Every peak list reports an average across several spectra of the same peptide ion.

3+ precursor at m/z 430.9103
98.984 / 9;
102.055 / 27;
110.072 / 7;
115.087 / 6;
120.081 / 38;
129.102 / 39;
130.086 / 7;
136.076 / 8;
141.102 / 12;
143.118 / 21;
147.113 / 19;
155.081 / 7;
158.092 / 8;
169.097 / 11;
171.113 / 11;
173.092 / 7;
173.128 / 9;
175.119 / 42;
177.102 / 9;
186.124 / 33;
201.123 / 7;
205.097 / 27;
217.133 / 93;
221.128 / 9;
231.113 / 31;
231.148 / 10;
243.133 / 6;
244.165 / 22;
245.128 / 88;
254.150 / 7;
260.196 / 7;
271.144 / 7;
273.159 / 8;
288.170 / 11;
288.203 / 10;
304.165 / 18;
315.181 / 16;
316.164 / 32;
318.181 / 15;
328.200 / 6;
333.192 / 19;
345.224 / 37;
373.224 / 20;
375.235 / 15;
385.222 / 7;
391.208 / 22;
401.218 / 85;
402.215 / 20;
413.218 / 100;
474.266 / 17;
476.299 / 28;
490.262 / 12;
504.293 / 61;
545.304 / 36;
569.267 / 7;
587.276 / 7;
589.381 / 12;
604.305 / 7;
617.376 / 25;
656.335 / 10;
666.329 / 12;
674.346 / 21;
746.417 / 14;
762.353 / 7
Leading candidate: RAYILEAEGIR
Conf.: secure
Modified residues: none
Molecular formula: C57H95N17O17
Bond coverage: 8 of 10
Source protein: Protein QmcA (qmcA, P0AA53)
Assignments: 175.119 y1 +R, 288.203 y2 +I, 345.224 y3 +G, 474.266 y4 +E, 545.304 y5 +A, 273.159 y5 2+, 674.346 y6 +E, 391.208 b3 +RAY, 504.293 b4 +I, 617.376 b5 +L, 746.417 b6 +E, 158.092 y1-NH3, 328.200 y3-NH3, 656.335 y6-H2O, 476.299 a4, 589.381 a5, 102.055 immonium E, 136.076 immonium Y

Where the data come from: The sample was sourced from Escherichia coli. The technique used to fragment the peptides was HCD.